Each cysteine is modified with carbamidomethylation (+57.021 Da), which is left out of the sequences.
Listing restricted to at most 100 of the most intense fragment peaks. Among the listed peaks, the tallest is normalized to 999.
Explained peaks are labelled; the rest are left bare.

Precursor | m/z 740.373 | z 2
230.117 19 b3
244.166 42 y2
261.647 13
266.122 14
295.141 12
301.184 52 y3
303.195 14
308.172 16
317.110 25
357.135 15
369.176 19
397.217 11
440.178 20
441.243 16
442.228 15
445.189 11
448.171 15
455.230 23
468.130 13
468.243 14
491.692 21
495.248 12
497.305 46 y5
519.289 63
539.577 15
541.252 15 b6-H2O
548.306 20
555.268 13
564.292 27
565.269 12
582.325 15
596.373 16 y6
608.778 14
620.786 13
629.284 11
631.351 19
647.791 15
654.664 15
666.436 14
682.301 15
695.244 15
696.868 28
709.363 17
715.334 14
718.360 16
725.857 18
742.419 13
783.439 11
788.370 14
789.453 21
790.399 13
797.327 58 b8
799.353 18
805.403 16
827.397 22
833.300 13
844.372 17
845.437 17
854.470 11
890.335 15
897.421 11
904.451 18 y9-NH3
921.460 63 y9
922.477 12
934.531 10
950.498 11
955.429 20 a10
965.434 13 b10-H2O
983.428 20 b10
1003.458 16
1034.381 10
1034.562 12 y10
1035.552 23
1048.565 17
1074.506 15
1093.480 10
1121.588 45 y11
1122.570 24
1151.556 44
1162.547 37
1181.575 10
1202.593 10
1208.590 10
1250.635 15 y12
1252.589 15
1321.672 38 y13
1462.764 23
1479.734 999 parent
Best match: SAAESISESVPVGPK with a sodium ion in place of a proton (+21.982 Da); the site is not settled (0.90)
Source protein: Ubiquitin carboxyl-terminal hydrolase 5 (Usp5, P56399)
Taxon: Mus musculus
Neutral mass: 1478.731 Da

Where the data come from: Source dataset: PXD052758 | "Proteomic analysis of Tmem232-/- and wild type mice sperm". Derived from Mus musculus. The sample: material: sperm from caudal epididymis; time: 8 weeks old; multiplexed genotypes: Tmem232 knockout and wild type. Proteolysis: trypsin. MS instrument: timsTOF Pro. Note that fragments of known charge are reported as if singly charged.